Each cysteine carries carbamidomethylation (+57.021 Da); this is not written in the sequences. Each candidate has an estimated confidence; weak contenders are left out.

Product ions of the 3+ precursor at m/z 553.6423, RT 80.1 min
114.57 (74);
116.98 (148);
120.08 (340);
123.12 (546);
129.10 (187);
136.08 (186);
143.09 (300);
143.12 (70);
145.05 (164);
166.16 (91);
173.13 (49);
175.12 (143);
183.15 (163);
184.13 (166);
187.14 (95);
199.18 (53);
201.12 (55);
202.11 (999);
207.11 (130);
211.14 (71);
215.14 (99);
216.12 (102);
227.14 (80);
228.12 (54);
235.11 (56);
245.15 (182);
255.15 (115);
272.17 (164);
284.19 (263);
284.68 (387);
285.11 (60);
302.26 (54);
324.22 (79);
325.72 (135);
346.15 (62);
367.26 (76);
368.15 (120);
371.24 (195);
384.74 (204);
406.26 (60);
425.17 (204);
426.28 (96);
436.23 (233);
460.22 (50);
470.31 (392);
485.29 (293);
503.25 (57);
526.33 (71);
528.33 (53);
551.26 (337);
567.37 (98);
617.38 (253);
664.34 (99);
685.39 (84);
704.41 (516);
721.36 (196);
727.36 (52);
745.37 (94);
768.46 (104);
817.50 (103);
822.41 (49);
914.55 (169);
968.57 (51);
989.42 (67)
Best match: LTSNSIEPLSFVVPR
Confidence: 99%
PTMs: none
Chemical formula: C75H123N19O23
Calculated monoisotopic mass: 1657.9039 Da
Mass error: +0.7 ppm
Intensity explained: 27%
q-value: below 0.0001
Protein's organism: Ectocarpus siliculosus
Fragment ions:
* 120.08 = imm. F
* 175.12 = y1
* 187.14 = a2
* 215.14 = b2
* 255.15 = y2-NH3
* 272.17 = y2
* 371.24 = y3
* 470.31 = y4
* 503.25 = b5
* 617.38 = y5
* 704.41 = y6
* 727.36 = b7-H2O
* 745.37 = b7
* 817.50 = y7
* 914.55 = y8

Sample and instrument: The sample is from Ectocarpus siliculosus. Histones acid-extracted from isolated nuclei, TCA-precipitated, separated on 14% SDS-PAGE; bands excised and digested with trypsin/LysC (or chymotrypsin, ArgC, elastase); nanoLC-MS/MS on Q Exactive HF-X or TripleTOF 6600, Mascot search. Sample conditions: strain: Ec32; material: histones from isolated nuclei; extract: acid-extracted histones, SDS-PAGE gel band, protease digest. The peptides come from proteins digested with trypsin. Tandem mass spectra were obtained on Q Exactive HF-X by means of HCD fragmentation.